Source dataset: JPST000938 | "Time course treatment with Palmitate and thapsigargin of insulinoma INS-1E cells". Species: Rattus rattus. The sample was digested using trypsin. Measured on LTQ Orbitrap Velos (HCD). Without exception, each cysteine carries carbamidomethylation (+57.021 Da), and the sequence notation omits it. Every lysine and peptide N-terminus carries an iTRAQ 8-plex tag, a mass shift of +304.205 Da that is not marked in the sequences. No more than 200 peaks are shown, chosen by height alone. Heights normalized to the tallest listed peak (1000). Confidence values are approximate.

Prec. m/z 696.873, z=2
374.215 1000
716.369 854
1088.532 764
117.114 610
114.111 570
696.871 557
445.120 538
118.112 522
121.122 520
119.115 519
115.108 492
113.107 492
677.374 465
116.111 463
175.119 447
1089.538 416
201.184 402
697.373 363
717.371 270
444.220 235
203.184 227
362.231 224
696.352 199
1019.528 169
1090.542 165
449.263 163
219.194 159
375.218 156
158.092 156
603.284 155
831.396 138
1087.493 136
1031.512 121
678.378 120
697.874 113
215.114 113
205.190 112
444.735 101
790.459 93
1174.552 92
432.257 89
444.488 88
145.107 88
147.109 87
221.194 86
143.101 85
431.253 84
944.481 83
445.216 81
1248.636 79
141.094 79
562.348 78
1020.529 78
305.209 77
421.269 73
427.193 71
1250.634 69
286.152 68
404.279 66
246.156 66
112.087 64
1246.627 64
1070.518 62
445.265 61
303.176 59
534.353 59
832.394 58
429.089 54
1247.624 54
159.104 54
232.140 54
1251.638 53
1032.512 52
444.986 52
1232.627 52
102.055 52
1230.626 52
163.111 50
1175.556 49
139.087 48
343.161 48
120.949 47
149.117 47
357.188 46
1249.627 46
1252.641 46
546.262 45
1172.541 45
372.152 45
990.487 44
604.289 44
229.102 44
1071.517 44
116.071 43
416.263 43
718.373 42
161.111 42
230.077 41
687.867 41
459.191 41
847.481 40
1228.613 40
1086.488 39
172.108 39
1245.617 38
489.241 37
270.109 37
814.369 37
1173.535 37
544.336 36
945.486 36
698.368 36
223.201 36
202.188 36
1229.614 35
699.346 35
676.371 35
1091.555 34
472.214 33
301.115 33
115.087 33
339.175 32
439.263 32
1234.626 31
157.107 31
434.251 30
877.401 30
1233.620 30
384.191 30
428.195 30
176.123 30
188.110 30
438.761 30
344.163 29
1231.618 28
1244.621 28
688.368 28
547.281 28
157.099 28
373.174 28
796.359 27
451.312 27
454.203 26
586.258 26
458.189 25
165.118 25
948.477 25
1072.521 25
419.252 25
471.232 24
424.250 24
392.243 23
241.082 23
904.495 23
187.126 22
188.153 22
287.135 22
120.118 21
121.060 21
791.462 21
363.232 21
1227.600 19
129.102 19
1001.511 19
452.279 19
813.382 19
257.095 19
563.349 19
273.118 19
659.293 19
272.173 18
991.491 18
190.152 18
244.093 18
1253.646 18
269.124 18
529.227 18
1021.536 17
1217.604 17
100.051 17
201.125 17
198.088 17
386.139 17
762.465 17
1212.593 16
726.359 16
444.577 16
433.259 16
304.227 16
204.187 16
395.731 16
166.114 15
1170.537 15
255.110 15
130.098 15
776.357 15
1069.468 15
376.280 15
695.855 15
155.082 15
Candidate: GSLDLGGDAAGR [99%]
Elemental formula: C50[13C]7H97N18[15N]O21 | Monoisotopic mass: 1391.7312 Da | Share of listed intensity explained: 60% | Bond coverage: 11 of 11 | Protein match: Heterogeneous nuclear ribonucleoprotein U (Hnrnpu, Q6IMY8) | Protein positions: 57-68 | Cleavage: one end was not made by the enzyme | Stretches of unproven order: none
Annotation: 175.12 y1+; 232.14 y2+; 303.18 y3+; 374.22 y4+; 489.24 y5+; 546.26 y6+; 603.28 y7+; 716.37 y8+; 831.40 y9+; 944.48 y10+; 1031.51 y11+; 362.23 b1+; 449.26 b2+; 562.35 b3+; 677.37 b4+; 790.46 b5+; 847.48 b6+; 904.50 b7+; 1019.53 b8+; 157.11 y1-H2O+; 158.09 y1-NH3+; 215.11 y2-NH3+; 286.15 y3-NH3+; 357.19 y4-NH3+; 471.23 y5-H2O+; 472.21 y5-NH3+; 586.26 y7-NH3+; 699.35 y8-NH3+; 813.38 y9-H2O+; 814.37 y9-NH3+; 431.25 b2-H2O+; 544.34 b3-H2O+; 1001.51 b8-H2O+; 421.27 a2+; 534.35 a3+; 762.47 a5+; 687.87 prec-H2O++; 696.87 prec++; 201.13 internal-SL; 230.08 internal-GGD; 244.09 internal-GDA; 301.12 internal-GGDA; 343.16 internal-DLGG; 112.09 imm. R-NH3; 305.21 tag ion; 113.11 reporter ion; 114.11 reporter ion; 115.11 reporter ion; 116.11 reporter ion; 117.11 reporter ion; 118.11 reporter ion; 119.12 reporter ion; 120.12 reporter ion; 121.12 reporter ion; 176.12 y1+ M+1; 363.23 b1+ M+1; 375.22 y4+ M+1; 563.35 b3+ M+1; 604.29 y7+ M+1; 678.38 b4+ M+1; 688.37 prec-H2O++ M+1; 697.37 prec++ M+1; 697.87 prec++ M+2; 698.37 prec++ M+3; 717.37 y8+ M+1; 718.37 y8+ M+2; 791.46 b5+ M+1; 832.39 y9+ M+1; 945.49 y10+ M+1; 1020.53 b8+ M+1; 1021.54 b8+ M+2; 1032.51 y11+ M+1